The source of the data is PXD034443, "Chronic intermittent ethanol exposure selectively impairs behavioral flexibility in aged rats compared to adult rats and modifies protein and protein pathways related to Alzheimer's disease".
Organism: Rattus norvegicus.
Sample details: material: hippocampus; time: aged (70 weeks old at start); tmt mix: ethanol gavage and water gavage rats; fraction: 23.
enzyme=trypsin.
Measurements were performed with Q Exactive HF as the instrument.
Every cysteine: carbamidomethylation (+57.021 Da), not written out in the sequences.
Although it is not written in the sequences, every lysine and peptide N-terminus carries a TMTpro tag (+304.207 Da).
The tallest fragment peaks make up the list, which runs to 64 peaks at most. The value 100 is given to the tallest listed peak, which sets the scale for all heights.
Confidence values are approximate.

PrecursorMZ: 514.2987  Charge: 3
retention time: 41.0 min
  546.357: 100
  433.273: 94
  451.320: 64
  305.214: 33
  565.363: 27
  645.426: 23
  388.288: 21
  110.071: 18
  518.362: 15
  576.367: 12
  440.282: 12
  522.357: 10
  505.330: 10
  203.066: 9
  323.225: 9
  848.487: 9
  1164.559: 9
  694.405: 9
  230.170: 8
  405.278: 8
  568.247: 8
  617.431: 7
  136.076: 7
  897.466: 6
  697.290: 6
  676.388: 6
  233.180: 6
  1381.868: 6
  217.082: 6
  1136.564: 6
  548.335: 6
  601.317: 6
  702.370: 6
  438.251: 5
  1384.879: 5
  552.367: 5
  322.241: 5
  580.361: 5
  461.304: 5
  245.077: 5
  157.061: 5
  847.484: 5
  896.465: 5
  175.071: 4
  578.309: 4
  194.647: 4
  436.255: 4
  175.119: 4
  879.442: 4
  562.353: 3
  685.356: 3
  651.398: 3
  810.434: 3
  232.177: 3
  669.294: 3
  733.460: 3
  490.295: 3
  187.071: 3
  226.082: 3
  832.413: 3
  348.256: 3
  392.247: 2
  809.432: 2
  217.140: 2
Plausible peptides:
* QLVSDENK, probability 0.99
Modifications: only the fixed ones; Theoretical neutral mass: 1539.8754 Da; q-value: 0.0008; Precursor neutral mass: 1539.874 Da; Stretches of unproven order: none
Fragment matches:
- 546.357: b2
- 433.273: b1
- 451.320: y1
- 305.214: intact tag
- 565.363: y2
- 645.426: b3
- 518.362: a2
- 203.066: internal SD
- 694.405: y3
- 405.278: a1
- 617.431: a3
- 217.082: internal DE-CO
- 548.335: y2-NH3
- 245.077: internal DE
- 847.484: b5
- 896.465: y5
- 175.071: internal SD-CO
- 879.442: y5-NH3
- 809.432: y4